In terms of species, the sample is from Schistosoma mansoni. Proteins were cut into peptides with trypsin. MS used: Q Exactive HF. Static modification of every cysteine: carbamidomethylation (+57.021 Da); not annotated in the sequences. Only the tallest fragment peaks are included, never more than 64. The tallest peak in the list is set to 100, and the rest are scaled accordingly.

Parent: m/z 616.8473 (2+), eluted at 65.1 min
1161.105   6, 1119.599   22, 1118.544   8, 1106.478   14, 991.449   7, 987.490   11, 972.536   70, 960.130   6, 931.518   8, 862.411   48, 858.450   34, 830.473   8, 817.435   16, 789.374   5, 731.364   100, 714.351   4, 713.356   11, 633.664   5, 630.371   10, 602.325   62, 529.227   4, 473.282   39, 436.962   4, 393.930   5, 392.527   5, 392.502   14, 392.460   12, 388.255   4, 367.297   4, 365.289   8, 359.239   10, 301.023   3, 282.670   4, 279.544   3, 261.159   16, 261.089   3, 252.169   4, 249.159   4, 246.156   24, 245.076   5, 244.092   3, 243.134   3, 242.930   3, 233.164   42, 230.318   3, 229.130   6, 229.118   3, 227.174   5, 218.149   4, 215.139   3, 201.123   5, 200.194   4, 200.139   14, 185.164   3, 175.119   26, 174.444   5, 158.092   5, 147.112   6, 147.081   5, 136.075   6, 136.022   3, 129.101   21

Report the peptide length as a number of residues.
11 residues.

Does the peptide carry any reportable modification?
No modifications to list.

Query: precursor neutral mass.
1231.680 Da. Working: subtract the proton mass 1.00728 from the m/z, then multiply by 2.

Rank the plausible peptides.
IFLDNLEGIAK - high

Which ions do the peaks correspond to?
y1+ 147.11, y2+ 218.15, y4+ 388.26, y9+ 972.54, y10+ 1119.60, b2+ 261.16, y1-H2O+ 129.10, y2-NH3+ 201.12, a2+ 233.16
Likely co-fragmented peptide: AKLESTLDEMEENLAR (3+), giving y1+ 175.12, b2+ 200.14, y2+ 246.16, y3+ 359.24, y4+ 473.28, y5+ 602.33, y6+ 731.36, b8+ 858.45, y7+ 862.41, b9+ 987.49, y8+ 991.45, y9+ 1106.48